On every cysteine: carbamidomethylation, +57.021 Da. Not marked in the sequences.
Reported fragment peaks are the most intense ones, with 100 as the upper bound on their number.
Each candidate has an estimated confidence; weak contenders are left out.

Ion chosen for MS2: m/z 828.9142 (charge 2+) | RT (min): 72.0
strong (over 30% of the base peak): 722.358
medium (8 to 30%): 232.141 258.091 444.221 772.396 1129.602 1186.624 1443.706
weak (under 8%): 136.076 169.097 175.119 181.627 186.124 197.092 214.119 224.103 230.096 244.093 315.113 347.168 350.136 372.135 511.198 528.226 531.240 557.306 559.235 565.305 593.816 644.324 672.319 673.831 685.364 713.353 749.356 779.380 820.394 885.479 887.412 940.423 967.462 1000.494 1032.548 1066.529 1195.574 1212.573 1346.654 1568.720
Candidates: {"VNPCGPFLSQLPDGR": "very high"}
Modifications: only the fixed ones | Chemical formula: C72H113N21O22S | Calculated mass: 1655.8090 Da | Explained intensity: 89% | Cleavages seen: 14 of 14 | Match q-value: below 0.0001 | Organism: Cricetulus griseus | Observed mass: 1655.814 Da | Residues whose order the peaks leave open: none
Ions assigned: 175.119 (y1) | 186.124 (a2) | 197.092 (b2-NH3) | 214.119 (b2) | 230.096 (internal PC-CO) | 232.141 (y2) | 258.091 (internal PC) | 315.113 (internal PCG) | 347.168 (y3) | 372.135 (internal NPC) | 444.221 (y4) | 511.198 (b5-NH3) | 528.226 (b5) | 557.306 (y5) | 559.235 (internal PCGPF) | 565.305 (y10++) | 593.816 (y11++) | 672.319 (internal PCGPFL) | 673.831 (y12++) | 685.364 (y6) | 713.353 (y13-H2O++) | 722.358 (y13++) | 772.396 (y7) | 779.380 (y14++) | 820.394 (prec-NH3++) | 885.479 (y8) | 1032.548 (y9) | 1129.602 (y10) | 1186.624 (y11) | 1346.654 (y12) | 1443.706 (y13)
Likely interfering peptide: YDALEVFAGSGTSGQR (2+), giving 350.136 (b3) | 749.356 (y8) | 967.462 (y10) | 1066.529 (y11) | 1195.574 (y12)

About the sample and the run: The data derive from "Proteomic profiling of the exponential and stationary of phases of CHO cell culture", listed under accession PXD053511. Species: Cricetulus griseus. Recorded for this sample: strain: CHO-K1GS (non-antibody producing); material: cell pellet; medium: CD FortiCHO with 4 mM L-glutamine; treatment: cycloheximide before harvest; dose: 100 µg/ml for 5 min; time: 96 h (exponential phase). Protein cleavage by trypsin. The peptide ions were fragmented by HCD; the mass spectrometer was Orbitrap Eclipse.